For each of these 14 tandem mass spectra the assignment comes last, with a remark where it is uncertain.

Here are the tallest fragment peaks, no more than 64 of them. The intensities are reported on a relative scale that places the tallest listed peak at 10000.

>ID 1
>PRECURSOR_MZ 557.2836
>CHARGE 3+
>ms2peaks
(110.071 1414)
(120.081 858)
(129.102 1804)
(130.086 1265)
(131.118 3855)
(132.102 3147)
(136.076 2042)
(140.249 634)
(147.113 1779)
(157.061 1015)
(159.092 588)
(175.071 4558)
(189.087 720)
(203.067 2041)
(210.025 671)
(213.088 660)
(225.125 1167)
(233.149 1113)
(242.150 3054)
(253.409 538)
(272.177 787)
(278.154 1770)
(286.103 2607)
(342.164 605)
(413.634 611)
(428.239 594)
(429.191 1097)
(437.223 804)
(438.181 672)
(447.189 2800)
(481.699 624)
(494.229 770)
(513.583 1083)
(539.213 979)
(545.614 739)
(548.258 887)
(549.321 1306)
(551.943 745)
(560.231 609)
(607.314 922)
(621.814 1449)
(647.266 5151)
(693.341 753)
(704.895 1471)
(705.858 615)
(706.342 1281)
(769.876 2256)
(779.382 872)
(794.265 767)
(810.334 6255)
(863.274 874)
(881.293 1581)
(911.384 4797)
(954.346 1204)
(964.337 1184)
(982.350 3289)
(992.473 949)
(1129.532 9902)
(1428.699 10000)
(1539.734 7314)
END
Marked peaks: 147.113 is y1, 278.154 is y2, 494.229 is y4, 607.314 is y5, 992.473 is y8, 1129.532 is y9, 621.814 is y10^2, 1428.699 is y11, 242.150 is b2, 129.102 is y1-18, 130.086 is y1-17, 706.342 is y11-17^2, 1539.734 is y12-17, 769.876 is y12-18^2, 225.125 is b2-17, 110.071 is immonium H, 159.092 is immonium W
Potential peptides:
- LQWLHQQELSEMK	99%

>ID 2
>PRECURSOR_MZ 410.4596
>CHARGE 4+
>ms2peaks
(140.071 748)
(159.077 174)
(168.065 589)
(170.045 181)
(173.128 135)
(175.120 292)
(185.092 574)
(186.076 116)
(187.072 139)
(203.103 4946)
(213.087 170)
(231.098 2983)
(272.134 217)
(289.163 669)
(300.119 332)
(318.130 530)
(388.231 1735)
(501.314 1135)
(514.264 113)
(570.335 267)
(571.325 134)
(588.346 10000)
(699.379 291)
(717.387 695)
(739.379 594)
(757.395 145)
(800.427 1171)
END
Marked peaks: 175.120 is y1, 289.163 is y2, 388.231 is y3, 501.314 is y4, 588.346 is y5, 272.134 is y2-17, 570.335 is y5-18, 571.325 is y5-17
Potential peptides:
- AFMEC[+57.0215]QKRSLVNR	90%

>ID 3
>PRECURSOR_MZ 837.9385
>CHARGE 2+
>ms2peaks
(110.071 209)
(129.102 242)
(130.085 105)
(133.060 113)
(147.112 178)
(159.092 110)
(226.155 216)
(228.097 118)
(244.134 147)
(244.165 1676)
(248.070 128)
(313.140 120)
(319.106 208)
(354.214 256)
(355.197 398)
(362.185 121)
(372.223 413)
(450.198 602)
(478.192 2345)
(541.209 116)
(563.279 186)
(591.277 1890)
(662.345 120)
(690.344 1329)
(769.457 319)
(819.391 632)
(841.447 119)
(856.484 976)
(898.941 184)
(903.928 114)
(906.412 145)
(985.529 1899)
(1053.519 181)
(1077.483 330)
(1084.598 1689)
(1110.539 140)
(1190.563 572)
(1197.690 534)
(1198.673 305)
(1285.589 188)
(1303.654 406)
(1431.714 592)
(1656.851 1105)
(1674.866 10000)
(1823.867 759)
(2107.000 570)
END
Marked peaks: 147.112 is y1, 244.165 is y2, 1084.598 is y10, 1197.690 is y11, 478.192 is b4, 591.277 is b5, 1431.714 is b13, 129.102 is y1-18, 130.085 is y1-17, 226.155 is y2-18, 450.198 is a4, 563.279 is a5, 1674.866 is precursor, 355.197 is int. SGIP
Potential peptides:
- YDAQLILENNSGIPK	90%

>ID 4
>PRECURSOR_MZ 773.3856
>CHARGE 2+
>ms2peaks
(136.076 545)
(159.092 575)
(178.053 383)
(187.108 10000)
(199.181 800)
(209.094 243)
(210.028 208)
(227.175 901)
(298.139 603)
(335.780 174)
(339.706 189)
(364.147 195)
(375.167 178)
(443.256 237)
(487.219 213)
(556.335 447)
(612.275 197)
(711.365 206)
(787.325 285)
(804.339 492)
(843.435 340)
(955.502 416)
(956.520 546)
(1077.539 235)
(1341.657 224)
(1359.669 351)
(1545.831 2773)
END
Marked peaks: 187.108 is y2, 227.175 is b2, 556.335 is b5, 955.502 is b9, 1359.669 is b13, 298.139 is y3-18, 1341.657 is b13-18, 199.181 is a2
Potential peptides:
- LIIESPSNTSSTEPA	90%

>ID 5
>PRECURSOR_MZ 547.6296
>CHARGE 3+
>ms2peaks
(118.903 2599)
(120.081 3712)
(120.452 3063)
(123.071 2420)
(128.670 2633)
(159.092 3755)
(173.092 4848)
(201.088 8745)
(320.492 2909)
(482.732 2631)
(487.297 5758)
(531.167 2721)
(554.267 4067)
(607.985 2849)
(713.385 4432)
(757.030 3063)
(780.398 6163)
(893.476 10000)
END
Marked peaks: 487.297 is y4, 201.088 is b2, 173.092 is a2, 159.092 is immonium W
Potential peptides:
- EAEARLLWANKPDK	60%

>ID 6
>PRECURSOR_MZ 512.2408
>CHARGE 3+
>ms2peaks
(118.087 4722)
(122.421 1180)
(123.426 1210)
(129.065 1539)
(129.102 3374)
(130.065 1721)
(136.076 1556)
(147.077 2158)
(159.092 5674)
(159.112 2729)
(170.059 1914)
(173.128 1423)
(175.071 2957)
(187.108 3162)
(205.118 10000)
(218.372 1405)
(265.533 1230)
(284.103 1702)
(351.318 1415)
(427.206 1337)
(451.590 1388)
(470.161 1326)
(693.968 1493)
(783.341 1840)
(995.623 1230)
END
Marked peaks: 118.087 is y1, 205.118 is y2, 187.108 is y2-18
Potential peptides:
- KESQPGSGAVEMESV	60%

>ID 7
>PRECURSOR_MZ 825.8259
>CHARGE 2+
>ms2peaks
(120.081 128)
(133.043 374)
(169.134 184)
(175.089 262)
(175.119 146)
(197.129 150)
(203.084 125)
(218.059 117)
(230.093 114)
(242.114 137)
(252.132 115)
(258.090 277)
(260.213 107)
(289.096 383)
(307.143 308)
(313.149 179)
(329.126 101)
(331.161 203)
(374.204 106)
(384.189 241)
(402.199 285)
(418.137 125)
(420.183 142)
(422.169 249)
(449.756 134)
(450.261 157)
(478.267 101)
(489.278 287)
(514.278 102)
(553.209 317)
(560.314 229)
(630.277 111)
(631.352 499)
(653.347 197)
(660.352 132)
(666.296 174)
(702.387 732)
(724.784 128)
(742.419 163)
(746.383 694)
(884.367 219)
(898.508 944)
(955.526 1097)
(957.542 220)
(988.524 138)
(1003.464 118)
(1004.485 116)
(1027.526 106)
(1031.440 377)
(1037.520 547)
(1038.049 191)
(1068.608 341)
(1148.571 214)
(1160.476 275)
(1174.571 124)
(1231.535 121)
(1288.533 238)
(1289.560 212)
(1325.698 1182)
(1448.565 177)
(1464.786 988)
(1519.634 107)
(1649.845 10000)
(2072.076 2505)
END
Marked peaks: 307.143 is y2, 422.169 is y3, 553.209 is y4, 666.296 is y5, 884.367 is y7, 1031.440 is y8, 1160.476 is y9, 1288.533 is y11, 1448.565 is y12, 724.784 is y12^2, 203.084 is b2, 175.089 is a2, 120.081 is immonium F, 133.043 is immonium C(cam)
Potential peptides:
- MAC[+57.0215]GAEFSMIMDC[+57.0215]K	90%

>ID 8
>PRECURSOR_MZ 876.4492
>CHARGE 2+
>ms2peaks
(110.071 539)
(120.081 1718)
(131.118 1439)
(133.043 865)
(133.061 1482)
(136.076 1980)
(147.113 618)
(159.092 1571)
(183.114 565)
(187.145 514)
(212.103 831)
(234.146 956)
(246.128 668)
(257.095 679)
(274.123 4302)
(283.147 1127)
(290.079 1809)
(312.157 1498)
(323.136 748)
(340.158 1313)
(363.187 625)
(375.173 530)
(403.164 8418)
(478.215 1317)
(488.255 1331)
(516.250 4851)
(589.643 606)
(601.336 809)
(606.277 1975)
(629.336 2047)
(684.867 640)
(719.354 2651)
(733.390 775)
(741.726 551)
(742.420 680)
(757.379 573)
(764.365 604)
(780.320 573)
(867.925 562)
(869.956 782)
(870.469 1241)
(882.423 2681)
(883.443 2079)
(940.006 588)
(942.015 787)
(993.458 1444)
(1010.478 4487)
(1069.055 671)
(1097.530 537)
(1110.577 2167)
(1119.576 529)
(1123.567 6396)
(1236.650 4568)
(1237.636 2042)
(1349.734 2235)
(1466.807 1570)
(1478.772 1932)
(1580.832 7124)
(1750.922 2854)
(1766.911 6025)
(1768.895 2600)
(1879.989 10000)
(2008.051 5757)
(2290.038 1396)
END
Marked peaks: 147.113 is y1, 234.146 is y2, 363.187 is y3, 478.215 is y4, 606.277 is y5, 719.354 is y6, 882.423 is y7, 1010.478 is y8, 1123.567 is y9, 1236.650 is y10, 1349.734 is y11, 1478.772 is y12, 274.123 is b2, 403.164 is b3, 516.250 is b4, 629.336 is b5, 742.420 is b6, 870.469 is b7, 993.458 is y8-17, 246.128 is a2, 375.173 is a3, 488.255 is a4, 601.336 is a5, 867.925 is precursor-17^2, 290.079 is int. C[+57.0215]E, 133.043 is immonium C(cam), 136.076 is immonium Y
Potential peptides:
- IC[+57.0215]EILLQYLQDESK	99%

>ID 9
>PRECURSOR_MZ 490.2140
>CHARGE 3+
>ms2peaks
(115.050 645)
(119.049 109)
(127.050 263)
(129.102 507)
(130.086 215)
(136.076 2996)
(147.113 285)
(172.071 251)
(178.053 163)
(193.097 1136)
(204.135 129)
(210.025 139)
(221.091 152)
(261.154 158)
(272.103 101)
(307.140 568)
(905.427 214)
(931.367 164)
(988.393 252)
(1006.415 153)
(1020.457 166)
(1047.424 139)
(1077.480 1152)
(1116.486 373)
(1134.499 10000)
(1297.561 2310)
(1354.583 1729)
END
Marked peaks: 1297.561 is y10, 1354.583 is y11, 172.071 is b2, 1134.499 is b10, 1116.486 is b10-18
Potential peptides:
- NGEKPFEC[+57.0215]TAC[+57.0215]R	45%

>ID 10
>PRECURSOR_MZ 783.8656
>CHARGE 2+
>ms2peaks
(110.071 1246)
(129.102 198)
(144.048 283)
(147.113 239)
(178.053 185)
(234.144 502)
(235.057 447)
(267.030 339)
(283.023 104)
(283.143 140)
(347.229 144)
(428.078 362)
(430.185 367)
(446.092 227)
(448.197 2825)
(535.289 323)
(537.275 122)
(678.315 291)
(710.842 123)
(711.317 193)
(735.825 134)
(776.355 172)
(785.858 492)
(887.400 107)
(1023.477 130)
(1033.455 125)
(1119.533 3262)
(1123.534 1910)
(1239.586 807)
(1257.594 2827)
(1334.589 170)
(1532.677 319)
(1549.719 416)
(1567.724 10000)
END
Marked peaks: 147.113 is y1, 234.144 is y2, 347.229 is y3, 535.289 is y5, 1119.533 is y10, 448.197 is b3, 129.102 is y1-18, 430.185 is b3-18, 283.143 is a2, 110.071 is immonium H
Potential peptides:
- FYHPDKEDGMLSK	90%

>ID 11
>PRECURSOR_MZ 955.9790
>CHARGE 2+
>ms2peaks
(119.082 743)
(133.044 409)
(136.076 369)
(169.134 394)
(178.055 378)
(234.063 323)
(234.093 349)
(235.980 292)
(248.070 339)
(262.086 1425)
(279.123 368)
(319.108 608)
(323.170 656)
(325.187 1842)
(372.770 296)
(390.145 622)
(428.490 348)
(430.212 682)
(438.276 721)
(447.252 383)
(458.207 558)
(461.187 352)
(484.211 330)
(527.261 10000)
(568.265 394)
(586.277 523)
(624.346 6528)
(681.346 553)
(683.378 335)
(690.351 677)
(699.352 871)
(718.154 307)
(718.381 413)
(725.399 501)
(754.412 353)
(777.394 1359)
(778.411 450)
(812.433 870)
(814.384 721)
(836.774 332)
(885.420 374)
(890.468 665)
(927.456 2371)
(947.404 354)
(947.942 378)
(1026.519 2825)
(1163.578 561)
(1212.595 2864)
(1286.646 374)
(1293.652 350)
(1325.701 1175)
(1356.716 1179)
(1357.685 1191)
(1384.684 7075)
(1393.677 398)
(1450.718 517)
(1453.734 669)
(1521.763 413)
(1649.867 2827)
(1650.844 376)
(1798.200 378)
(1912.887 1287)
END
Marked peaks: 624.346 is y6, 725.399 is y7, 812.433 is y8, 927.456 is y9, 1026.519 is y10, 1212.595 is y11, 1325.701 is y12, 1453.734 is y13, 1649.867 is y15, 262.086 is b2, 458.207 is b4, 586.277 is b5, 699.352 is b6, 885.420 is b7, 1384.684 is b12, 718.381 is y13-18^2, 568.265 is b5-18, 681.346 is b6-18, 234.093 is a2, 430.212 is a4, 325.187 is int. PVQ, 133.044 is immonium C(cam)
Potential peptides:
- TC[+57.0215]PVQLWVDSTPPPGTR	99%

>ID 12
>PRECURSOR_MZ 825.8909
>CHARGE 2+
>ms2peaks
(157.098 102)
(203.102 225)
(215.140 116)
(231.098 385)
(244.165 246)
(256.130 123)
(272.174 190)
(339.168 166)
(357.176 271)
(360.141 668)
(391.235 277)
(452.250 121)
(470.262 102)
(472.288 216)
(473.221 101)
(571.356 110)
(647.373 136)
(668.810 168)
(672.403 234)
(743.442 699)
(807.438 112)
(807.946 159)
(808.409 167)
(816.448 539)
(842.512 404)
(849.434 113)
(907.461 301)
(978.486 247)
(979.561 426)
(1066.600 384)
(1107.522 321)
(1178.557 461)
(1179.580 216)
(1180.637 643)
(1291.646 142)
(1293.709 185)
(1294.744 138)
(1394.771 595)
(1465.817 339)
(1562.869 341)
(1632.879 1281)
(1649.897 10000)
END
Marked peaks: 244.165 is y2, 391.235 is y3, 849.434 is y7, 978.486 is y8, 1107.522 is y9, 1178.557 is y10, 1291.646 is y11, 231.098 is b2, 360.141 is b3, 473.221 is b4, 203.102 is a2
Potential peptides:
- TEEIAEEEETVFPK	90%

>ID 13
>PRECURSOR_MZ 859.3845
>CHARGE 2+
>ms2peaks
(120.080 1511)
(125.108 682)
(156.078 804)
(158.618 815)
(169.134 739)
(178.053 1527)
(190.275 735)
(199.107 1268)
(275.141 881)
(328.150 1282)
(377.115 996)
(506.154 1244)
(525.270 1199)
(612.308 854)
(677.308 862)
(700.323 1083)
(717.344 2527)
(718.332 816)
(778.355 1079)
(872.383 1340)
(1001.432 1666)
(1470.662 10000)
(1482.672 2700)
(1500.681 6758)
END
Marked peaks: 717.344 is y7, 872.383 is b8, 1001.432 is b9, 700.323 is y7-17
Potential peptides:
- [+42.0106]-MRPEGAGMELGGGEER	60%

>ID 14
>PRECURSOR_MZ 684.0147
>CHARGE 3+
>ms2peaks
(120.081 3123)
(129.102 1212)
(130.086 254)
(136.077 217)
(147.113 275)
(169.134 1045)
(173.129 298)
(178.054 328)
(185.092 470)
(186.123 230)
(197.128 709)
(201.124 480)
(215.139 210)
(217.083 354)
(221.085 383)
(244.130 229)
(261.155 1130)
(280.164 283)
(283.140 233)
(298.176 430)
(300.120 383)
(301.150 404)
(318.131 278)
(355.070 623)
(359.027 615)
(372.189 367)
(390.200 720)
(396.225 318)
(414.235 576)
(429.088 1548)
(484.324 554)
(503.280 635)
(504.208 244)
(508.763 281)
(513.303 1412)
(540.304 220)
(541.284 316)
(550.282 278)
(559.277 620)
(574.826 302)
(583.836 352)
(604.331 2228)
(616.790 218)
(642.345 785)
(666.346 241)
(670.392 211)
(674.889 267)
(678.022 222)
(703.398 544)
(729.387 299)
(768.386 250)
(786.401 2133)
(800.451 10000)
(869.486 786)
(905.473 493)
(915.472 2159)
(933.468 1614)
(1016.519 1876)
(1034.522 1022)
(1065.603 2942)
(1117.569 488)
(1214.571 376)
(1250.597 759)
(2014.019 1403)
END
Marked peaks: 147.113 is y1, 261.155 is y2, 390.200 is y3, 503.280 is y4, 604.331 is y5, 703.398 is y6, 800.451 is y7, 915.472 is y8, 1016.519 is y9, 508.763 is y9^2, 1117.569 is y10, 301.150 is b3, 414.235 is b4, 513.303 is b5, 642.345 is b6, 729.387 is b7, 786.401 is b8, 933.468 is b9, 1034.522 is b10, 1250.597 is b12, 129.102 is y1-18, 130.086 is y1-17, 244.130 is y2-17, 372.189 is y3-18, 550.282 is y10-18^2, 283.140 is b3-18, 396.225 is b4-18, 768.386 is b8-18, 559.277 is b11-18^2, 616.790 is b12-18^2, 905.473 is a9, 678.022 is precursor-18^3, 169.134 is int. PV-28, 173.129 is int. VT-28, 186.123 is int. GK, 197.128 is int. PV, 201.124 is int. VT, 215.139 is int. TI, 217.083 is int. ES, 280.164 is int. PVT-18, 298.176 is int. PVT, 300.120 is int. TTD-18, 318.131 is int. TTD, 540.304 is int. PVTIE, 120.081 is immonium F
Potential peptides:
- DGKLVESGFTTDPVTIENK	99%

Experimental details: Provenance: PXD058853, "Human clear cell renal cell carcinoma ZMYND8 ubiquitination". Organism(s): Homo sapiens. The study asks how the ubiquitin ligase adaptor SPOP modifies ZMYND8 in clear cell renal cell carcinoma and drives mTOR inhibitor resistance. For this dataset, tagged ZMYND8 was co-expressed with ubiquitin and SPOP in 293T cells and immunopurified (anti-HA or anti-Flag) to map ubiquitination sites. The digest was prepared with trypsin. Spectrometer: LTQ Orbitrap Elite. Charge deconvolution was applied to those fragments whose charge was readable.